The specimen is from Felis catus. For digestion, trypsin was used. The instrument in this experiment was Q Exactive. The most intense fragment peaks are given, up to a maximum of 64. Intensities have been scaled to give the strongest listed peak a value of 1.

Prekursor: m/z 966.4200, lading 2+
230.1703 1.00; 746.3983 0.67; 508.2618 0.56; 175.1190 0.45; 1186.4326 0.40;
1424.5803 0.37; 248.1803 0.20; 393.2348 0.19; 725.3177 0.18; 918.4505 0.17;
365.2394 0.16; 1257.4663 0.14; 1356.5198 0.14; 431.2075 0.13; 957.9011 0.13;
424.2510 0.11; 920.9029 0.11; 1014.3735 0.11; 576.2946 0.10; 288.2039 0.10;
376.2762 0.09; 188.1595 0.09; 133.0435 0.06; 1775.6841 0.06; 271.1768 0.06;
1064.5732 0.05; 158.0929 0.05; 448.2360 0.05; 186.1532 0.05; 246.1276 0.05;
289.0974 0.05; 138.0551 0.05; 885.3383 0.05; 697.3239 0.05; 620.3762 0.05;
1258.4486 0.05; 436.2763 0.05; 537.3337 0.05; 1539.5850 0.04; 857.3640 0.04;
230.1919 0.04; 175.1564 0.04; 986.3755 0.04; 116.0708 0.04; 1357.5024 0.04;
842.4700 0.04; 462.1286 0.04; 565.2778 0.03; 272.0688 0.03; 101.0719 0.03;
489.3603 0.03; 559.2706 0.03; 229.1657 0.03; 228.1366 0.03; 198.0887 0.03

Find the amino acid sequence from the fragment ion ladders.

Precursor: m/z 966.4200; charge: 2+; neutral mass: 1930.825 Da.

Reading from the C-terminal end, the y series starts at water plus a proton (19.018):
y1 175.1190: +156.1012 = R
y2 288.2039: +113.0849 = L/I
y3 448.2360: +160.0321 = C(+57.02)
y4 576.2946: +128.0586 = Q
y6 746.3983: +170.1037 = possibly A + V, or G + L/I
y8 918.4505: +172.0522 = possibly D + G
y(n) 1424.5803: +506.1298 = a gap, not read here
The gap from the last y ion to the whole peptide (MH+) is 507.25, which corresponds to possibly D + Y, or F + M, or M + M(+15.99), after taking off the terminal +229.16

b series read N-terminus first; origin at a proton (1.007):
b1 393.2348: +392.2275 = Y with the terminal +229.16
b2 508.2618: +115.0270 = D
b3 565.2778: +57.0160 = G
b4 725.3177: +160.0399 = C(+57.02)
b5 885.3383: +160.0206 = C(+57.02)
b6 1014.3735: +129.0352 = E
b8 1186.4326: +172.0591 = possibly D + G
b9 1257.4663: +71.0337 = A
b10 1356.5198: +99.0535 = V

What the steps support is [TMT6plex]-YDGC[Carbamidomethyl]C[Carbamidomethyl]E[172.0591]AVQC[Carbamidomethyl]LR; they leave the rest open. I and L are not distinguished.

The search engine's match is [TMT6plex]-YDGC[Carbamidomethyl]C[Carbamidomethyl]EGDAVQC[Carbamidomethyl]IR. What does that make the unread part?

172.0591: GD, 172.048 by calculation
Total: 1930.817 Da calculated, 1930.825 Da from the precursor.

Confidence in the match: near certain, 99%
Peak assignments: 175.1190 y1+ +R; 288.2039 y2+ +I; 448.2360 y3+ +C[Carbamidomethyl]; 576.2946 y4+ +Q; 746.3983 y6+ +AV; 431.2075 y7++ +D; 918.4505 y8+ +G; 1424.5803 y12+; 1539.5850 y13+ +D; 393.2348 b1+ +[TMT6plex]-Y; 508.2618 b2+ +D; 565.2778 b3+ +G; 725.3177 b4+ +C[Carbamidomethyl]; 885.3383 b5+ +C[Carbamidomethyl]; 1014.3735 b6+ +E; 1186.4326 b8+ +GD; 1257.4663 b9+ +A; 1356.5198 b10+ +V; 158.0929 y1-NH3+; 271.1768 y2-NH3+; 559.2706 y4-NH3+; 365.2394 a1+; 957.9011 p-NH3++; 228.1366 VQ internal; 289.0974 QC[Carbamidomethyl] internal; 462.1286 C[Carbamidomethyl]EGD internal; 101.0719 Q immonium; 133.0435 C(cam) immonium; 230.1703 tag ion